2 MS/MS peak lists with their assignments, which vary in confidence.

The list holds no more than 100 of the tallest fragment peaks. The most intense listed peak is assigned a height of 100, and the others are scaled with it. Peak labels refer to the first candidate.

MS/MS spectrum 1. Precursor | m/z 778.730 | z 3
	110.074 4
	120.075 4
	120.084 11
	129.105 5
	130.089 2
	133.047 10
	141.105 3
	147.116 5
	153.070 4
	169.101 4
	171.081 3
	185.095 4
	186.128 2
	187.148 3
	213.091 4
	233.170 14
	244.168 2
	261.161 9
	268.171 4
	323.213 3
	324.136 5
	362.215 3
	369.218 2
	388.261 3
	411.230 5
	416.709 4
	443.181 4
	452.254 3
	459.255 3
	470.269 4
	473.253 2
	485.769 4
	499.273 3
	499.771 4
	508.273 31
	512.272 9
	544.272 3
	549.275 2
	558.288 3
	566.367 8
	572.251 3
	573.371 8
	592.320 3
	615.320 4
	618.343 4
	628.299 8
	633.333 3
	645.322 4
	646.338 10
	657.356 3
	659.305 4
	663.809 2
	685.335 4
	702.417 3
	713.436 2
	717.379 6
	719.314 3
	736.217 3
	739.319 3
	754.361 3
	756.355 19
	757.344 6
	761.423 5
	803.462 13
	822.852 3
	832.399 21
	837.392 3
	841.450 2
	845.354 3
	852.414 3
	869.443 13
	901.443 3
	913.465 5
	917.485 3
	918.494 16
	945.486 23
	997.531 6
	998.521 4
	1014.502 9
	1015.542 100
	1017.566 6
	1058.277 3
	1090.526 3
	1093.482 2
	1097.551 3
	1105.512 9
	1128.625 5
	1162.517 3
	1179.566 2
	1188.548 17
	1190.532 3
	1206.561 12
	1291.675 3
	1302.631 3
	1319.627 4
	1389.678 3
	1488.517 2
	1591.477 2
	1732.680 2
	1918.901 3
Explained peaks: y3 +QIK 388.261, y4 +K(+57.02) 573.371, y5 +E 702.417, y6 +T 803.462, y7 +D 918.494, y8 +P 1015.542, y8++ 508.273, y9 +L 1128.625, y15++ 913.465, b2 +LF 261.161, b5 +TFH 646.338, b6 +A 717.379, b7 +D 832.399, b7++ 416.709, b8 +I 945.486, b8++ 473.253, b9 +C(+57.02) 1105.512, b10 +T 1206.561, b11 +L 1319.627, y8-H2O 997.531, y8-NH3 998.521, y8-H2O++ 499.273, y8-NH3++ 499.771, b10-H2O 1188.548, a5 618.343, a8 917.485, int PDTE 443.181, int TEK(+57.02)Q 544.272, int PDTEK(+57.02) 628.299, int PDTEK(+57.02)Q 756.355
Likeliest peptide: LFTFHADIC(+57.02)TLPDTEK(+57.02)QIK
Posterior probability: 0.75
Could also be: none found

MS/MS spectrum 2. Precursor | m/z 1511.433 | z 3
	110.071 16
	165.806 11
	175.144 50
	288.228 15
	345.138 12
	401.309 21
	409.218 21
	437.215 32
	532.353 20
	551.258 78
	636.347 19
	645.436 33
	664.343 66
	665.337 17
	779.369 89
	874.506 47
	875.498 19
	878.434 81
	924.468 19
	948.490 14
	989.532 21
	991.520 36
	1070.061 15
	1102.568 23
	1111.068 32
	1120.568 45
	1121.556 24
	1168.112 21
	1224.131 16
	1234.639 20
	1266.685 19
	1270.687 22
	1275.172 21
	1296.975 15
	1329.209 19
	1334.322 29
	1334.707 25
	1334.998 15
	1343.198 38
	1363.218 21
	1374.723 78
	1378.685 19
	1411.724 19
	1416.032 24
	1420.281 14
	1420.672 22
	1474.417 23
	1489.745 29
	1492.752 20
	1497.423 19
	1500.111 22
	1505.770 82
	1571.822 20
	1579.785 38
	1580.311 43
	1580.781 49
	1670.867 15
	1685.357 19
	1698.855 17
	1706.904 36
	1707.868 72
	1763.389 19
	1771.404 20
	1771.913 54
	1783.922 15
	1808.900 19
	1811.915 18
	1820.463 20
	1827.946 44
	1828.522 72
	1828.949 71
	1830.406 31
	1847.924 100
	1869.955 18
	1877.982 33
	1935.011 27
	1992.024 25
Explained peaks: y21++ 1234.639, y31++ 1771.404, y32++ +L 1827.946, y34++ +DV 1935.011, y37+++ +HNI 1411.724, b4 437.215, b5 +N 551.258, b6 +I 664.343, b7 +D 779.369, b8 +V 878.434, b9 +L 991.520, b10 +E 1120.568, b13 +GNE 1420.672, b16 +QFI 1808.900, y11-H2O++ 636.347, y12-NH3++ 665.337, b10-H2O 1102.568, a4 409.218, precursor-NH3+++ 1505.770, immonium H 110.071, y31++ isotope 1771.913
Likeliest peptide: LGEHNIDVLEGNEQFINAAK(+57.02)IITHPNFNGNTLDNDIMLIK
Posterior probability: 0.10
Could also be: LGEHNIDVLEGNEQFINAAKIITHPNFNGNTLDND(+57.02)IMLIK 0.05; LGEHNIDVLEGNEQFINAAKIITH(+57.02)PNFNGNTLDNDIMLIK 0.05; LGEHNIDVLEGNEQFINAAKIITHPNFNGNTLD(+57.02)NDIMLIK 0.05
These differ only in where the modification sits.

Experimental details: Species sampled: Rattus norvegicus. Proteomic analysis of co-immunoprecipitated proteins identifies partners of tagged WNT5A in conditioned medium of a choroid plexus-derived cell line. The study asks whether WNT5A travels with lipoprotein particles in the cerebrospinal fluid. Only one run is available, so no contrast is supported. enzyme=trypsin. These spectra were measured on LTQ Orbitrap Elite.